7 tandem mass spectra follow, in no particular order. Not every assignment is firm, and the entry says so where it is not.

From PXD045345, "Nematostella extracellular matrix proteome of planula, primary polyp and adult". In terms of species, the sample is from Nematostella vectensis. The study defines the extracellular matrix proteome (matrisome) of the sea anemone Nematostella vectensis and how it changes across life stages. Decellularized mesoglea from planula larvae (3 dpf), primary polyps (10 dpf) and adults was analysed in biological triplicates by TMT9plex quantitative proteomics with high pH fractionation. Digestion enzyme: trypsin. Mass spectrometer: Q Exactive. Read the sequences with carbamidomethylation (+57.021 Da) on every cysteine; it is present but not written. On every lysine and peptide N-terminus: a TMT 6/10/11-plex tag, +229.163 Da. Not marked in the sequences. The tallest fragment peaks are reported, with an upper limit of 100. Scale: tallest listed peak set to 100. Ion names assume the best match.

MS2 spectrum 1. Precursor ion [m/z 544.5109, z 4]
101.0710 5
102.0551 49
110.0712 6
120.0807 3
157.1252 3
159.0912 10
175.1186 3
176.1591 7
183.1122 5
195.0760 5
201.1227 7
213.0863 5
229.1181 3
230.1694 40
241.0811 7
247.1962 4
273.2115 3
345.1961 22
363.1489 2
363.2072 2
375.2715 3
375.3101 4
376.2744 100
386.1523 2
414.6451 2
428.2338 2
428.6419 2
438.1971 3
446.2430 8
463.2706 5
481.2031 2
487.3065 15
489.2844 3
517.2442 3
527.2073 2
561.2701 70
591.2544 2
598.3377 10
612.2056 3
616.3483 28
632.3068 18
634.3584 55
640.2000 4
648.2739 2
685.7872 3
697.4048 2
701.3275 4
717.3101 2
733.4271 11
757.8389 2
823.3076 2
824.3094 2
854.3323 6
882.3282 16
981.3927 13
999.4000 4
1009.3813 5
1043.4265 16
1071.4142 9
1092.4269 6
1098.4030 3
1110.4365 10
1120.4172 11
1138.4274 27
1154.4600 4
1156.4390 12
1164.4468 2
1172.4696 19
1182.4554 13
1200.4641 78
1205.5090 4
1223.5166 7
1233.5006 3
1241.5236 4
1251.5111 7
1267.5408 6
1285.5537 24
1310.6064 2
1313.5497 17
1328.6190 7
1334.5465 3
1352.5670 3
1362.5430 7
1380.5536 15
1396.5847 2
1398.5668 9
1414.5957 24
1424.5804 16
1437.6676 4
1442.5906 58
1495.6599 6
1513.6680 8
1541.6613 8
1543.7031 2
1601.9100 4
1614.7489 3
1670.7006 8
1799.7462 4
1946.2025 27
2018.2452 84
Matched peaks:
101.0710  immonium Q
102.0551  immonium E
159.0912  immonium W
201.1227  internal EV-CO
229.1181  internal EV
230.1694  tag ion
345.1961  b1
376.2744  y1
428.2338  b2-H2O
446.2430  b2
487.3065  y2-H2O
561.2701  b3
616.3483  y3-H2O
632.3068  b4
634.3584  y3
701.3275  b5-H2O
733.4271  y4
1172.4696  a8
1182.4554  b8-H2O
1200.4641  b8
1285.5537  a9
1310.6064  y8-H2O
1313.5497  b9
1328.6190  y8
1414.5957  a10
1424.5804  b10-H2O
1442.5906  b10
1513.6680  a11
1541.6613  b11
1543.7031  y10
1614.7489  y11
1670.7006  b12
1799.7462  b13
Plausible peptides:
- DTDASQWEIEVEEK and a calcium ion in place of two protons (+37.947 Da), position not fixed by the fragments, fairly high, 90%
Precursor neutral mass: 2174.014 Da

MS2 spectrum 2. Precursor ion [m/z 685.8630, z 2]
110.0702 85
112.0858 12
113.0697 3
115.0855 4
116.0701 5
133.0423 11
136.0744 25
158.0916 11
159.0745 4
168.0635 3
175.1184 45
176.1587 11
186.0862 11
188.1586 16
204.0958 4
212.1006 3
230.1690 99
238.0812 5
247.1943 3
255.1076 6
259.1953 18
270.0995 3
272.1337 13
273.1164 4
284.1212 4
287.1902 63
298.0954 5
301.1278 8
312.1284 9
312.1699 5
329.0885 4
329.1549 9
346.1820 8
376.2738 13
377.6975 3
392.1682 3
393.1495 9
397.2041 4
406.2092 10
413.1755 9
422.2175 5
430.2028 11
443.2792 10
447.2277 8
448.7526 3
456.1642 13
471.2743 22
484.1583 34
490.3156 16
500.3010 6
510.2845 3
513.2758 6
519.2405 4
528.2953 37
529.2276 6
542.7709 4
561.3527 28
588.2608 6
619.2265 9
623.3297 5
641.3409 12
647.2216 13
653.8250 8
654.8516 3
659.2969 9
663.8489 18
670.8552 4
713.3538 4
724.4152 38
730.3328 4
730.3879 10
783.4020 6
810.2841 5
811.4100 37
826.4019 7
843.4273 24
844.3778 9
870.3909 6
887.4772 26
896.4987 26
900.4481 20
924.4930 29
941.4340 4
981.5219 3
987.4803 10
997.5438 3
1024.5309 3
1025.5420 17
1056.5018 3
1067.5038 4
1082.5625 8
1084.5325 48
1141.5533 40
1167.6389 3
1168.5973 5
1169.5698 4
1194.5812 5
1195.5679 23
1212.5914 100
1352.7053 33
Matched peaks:
112.0858  immonium R-NH3
158.0916  y1-NH3
175.1184  y1
230.1690  tag ion
255.1076  internal TGN-H2O
259.1953  a1
272.1337  y2-NH3
273.1164  internal TGN
284.1212  internal GP[+15.9949]P[+15.9949]
287.1902  b1
329.1549  y3-NH3
346.1820  y3
397.2041  internal P[+15.9949]P[+15.9949]GI
422.2175  y8++
430.2028  y4-NH3
443.2792  a3
447.2277  y4
471.2743  b3
500.3010  a4
510.2845  b4-H2O
528.2953  b4
542.7709  y11++
623.3297  b5-H2O
641.3409  b5
713.3538  y7-NH3
811.4100  b7
826.4019  y8-NH3
843.4273  y8
896.4987  a8
900.4481  y9
924.4930  b8
987.4803  y10
997.5438  a9
1025.5420  b9
1067.5038  y11-NH3
1082.5625  b10
1084.5325  y11
Plausible peptides:
- GPSGP[+15.9949]P[+15.9949]GITGNR, medium, 75%
Precursor neutral mass: 1369.711 Da

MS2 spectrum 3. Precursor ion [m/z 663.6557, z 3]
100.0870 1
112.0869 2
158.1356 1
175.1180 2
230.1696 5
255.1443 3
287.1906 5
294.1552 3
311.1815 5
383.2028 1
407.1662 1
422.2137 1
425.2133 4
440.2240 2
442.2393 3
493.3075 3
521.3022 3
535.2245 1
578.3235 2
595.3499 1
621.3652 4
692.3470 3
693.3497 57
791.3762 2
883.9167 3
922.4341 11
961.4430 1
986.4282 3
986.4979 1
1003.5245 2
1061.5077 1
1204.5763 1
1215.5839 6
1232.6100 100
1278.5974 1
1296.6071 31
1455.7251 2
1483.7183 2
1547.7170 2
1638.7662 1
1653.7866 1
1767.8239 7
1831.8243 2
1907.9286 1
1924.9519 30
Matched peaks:
112.0869  immonium R-NH3
175.1180  y1
230.1696  tag ion
255.1443  y2-NH3
287.1906  b1
311.1815  y3-H2O
407.1662  internal PHGD
425.2133  y4-NH3
442.2393  y4
493.3075  a3
521.3022  b3
578.3235  b4
693.3497  b5
922.4341  y10-CH4SO
986.4282  y10
986.4979  b8-NH3
1003.5245  b8
1232.6100  y13-CH4SO
1296.6071  y13
1483.7183  b14-CH4SO
1547.7170  b14
1638.7662  y17-CH4SO
1653.7866  b16-CH4SO
Plausible peptides:
- GPHGDPGRP[+15.9949]GGP[+15.9949]GM[+15.9949]P[+15.9949]GPR, very low, 35%
Precursor neutral mass: 1987.945 Da

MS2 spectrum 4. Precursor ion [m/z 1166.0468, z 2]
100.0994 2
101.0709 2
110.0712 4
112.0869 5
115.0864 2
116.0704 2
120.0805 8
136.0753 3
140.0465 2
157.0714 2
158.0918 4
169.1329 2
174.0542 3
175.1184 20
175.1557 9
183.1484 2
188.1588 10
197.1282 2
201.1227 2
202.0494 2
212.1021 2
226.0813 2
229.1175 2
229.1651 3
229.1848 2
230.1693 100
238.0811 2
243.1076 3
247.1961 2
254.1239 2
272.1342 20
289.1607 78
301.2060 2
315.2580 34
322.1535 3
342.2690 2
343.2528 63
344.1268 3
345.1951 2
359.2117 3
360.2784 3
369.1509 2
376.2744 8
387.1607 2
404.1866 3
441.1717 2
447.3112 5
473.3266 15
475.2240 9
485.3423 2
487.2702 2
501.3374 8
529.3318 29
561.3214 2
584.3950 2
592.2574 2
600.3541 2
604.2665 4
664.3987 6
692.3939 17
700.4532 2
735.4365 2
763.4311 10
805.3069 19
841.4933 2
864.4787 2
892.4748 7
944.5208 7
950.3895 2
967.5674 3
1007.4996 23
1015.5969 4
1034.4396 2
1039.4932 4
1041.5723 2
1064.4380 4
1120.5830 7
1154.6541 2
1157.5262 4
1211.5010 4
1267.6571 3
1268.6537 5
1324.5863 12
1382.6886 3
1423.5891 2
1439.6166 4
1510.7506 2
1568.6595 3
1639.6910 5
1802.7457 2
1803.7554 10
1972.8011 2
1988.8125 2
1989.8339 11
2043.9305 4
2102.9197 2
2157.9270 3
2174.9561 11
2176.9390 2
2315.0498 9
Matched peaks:
101.0709  immonium Q
112.0869  immonium R-NH3
120.0805  immonium F
136.0753  immonium Y
158.0918  y1-NH3
175.1184  y1
201.1227  internal DL-CO
229.1175  internal DL
230.1693  tag ion
243.1076  internal NQ
272.1342  y2-NH3
289.1607  y2
315.2580  a1
343.2528  b1
387.1607  y3-NH3
404.1866  y3
475.2240  y4
501.3374  a2
529.3318  b2
604.2665  y5
664.3987  a3
692.3939  b3
735.4365  a4
763.4311  b4
805.3069  y6-NH3
864.4787  a5
892.4748  b5
950.3895  y7
1007.4996  b6
1064.4380  y8
1120.5830  b7
1157.5262  p-NH3++
1211.5010  y9
1267.6571  b8
1324.5863  y10
1439.6166  y11
1568.6595  y12
1639.6910  y13
1802.7457  y14
Plausible peptides:
- LWYAEDLFNQW[+31.9898]EADNR, fairly high, 90%
Formula: C103[13C]4H148N25[15N]O33 | Precursor neutral mass: 2330.079 Da

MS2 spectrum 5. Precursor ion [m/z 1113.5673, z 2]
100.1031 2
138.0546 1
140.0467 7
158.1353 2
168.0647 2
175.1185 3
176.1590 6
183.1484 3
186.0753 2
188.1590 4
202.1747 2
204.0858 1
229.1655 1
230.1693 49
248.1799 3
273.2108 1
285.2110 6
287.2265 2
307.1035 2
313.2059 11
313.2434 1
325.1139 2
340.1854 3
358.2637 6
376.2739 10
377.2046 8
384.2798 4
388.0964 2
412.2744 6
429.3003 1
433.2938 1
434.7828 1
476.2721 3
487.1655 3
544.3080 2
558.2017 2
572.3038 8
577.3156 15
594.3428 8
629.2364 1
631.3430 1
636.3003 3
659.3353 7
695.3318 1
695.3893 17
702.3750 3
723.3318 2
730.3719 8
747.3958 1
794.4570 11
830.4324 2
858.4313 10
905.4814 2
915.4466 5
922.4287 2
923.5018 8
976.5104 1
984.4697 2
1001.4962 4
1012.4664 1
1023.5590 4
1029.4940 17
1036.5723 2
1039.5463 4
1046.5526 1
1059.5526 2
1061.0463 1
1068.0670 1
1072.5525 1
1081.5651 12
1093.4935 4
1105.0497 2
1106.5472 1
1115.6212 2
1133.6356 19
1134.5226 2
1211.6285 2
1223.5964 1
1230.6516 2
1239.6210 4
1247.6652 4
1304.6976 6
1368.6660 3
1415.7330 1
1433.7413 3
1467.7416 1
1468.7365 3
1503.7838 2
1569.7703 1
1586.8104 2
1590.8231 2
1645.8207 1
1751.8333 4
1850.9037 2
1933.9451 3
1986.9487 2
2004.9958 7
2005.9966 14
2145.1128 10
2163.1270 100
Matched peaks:
230.1693  tag ion
340.1854  internal PIE
358.2637  y1-H2O
376.2739  y1
377.2046  b1
412.2744  b2-CH4SO
476.2721  b2
572.3038  b3-CH4SO
577.3156  y2-NH3
594.3428  y2
636.3003  b3
659.3353  b4-CH4SO
695.3893  y3
723.3318  b4
730.3719  b5-CH4SO
794.4570  y4
858.4313  b6-CH4SO
905.4814  y5-H2O
915.4466  b7-CH4SO
922.4287  b6
923.5018  y5
1029.4940  b8-CH4SO
1036.5723  y6
1081.5651  p-CH4SO++
1093.4935  b8
1105.0497  p-NH3++
1115.6212  y7-H2O
1133.6356  y7
1230.6516  y8-NH3
1239.6210  b10-CH4SO
1247.6652  y8
1304.6976  y9
1368.6660  b11-CH4SO
1415.7330  y10-NH3
1467.7416  b12-CH4SO
1503.7838  y11
1590.8231  y12
Plausible peptides:
- M[+15.9949]VCSAQGNPIEVTW[+31.9898]K, fairly high, 90%
Formula: C90[13C]8H158N22[15N]2O30S2 | Precursor neutral mass: 2225.120 Da

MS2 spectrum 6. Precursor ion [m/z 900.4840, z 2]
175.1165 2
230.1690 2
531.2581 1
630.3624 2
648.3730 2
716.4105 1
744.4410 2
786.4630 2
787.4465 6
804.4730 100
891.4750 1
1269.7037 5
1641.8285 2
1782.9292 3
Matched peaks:
230.1690  tag ion
531.2581  b3
716.4105  y5
891.4750  p-H2O++
1269.7037  y11
Plausible peptides:
- GEDGRP[+15.9949]GAVGP[+15.9949]P[+15.9949]GK, very low, 35%
Precursor neutral mass: 1798.953 Da

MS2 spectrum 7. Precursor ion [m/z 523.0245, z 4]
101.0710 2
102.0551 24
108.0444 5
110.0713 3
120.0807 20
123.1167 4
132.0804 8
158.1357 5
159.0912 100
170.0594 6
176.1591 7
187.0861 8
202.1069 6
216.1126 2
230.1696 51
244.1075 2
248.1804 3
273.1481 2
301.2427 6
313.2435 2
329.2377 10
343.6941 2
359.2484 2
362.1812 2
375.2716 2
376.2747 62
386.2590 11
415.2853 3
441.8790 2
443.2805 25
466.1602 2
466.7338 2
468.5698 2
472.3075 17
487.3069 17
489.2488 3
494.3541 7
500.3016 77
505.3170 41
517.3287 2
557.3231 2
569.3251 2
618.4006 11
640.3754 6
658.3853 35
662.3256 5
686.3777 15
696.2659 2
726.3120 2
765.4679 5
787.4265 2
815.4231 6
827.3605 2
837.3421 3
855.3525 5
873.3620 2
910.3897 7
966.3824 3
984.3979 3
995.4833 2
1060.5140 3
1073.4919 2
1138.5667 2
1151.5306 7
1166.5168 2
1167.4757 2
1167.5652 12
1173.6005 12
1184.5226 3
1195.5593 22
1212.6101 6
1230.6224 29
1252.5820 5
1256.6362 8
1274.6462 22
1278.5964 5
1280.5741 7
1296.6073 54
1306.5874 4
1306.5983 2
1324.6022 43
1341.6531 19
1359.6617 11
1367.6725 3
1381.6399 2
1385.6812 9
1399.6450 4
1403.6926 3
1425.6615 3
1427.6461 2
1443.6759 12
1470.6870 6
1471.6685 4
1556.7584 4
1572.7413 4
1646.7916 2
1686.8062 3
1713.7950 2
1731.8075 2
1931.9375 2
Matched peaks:
101.0710  immonium Q
102.0551  immonium E
120.0807  immonium F
159.0912  immonium W
216.1126  internal GW-CO
230.1696  tag ion
244.1075  internal GW
301.2427  a1
329.2377  b1
359.2484  y1-NH3
376.2747  y1
386.2590  b2
415.2853  a3
443.2805  b3
466.7338  y5++
472.3075  a4
487.3069  y2-H2O
500.3016  b4
505.3170  y2
618.4006  y3
658.3853  a5
686.3777  b5
765.4679  y4
787.4265  a6
815.4231  b6
1060.5140  y6
1173.6005  y7
1256.6362  y8-H2O
1274.6462  y8
1296.6073  a10
1306.5983  b10-H2O
1324.6022  b10
1385.6812  y9-H2O
1403.6926  y9
1443.6759  a11
1471.6685  b11
1572.7413  y10-NH3
1646.7916  y11
1686.8062  y12-NH3
1713.7950  b13
Plausible peptides:
- VGGGWETLQEFLEK and a potassium ion in place of a proton (+37.956 Da), position not fixed by the fragments, fairly high, 90%
Precursor neutral mass: 2088.069 Da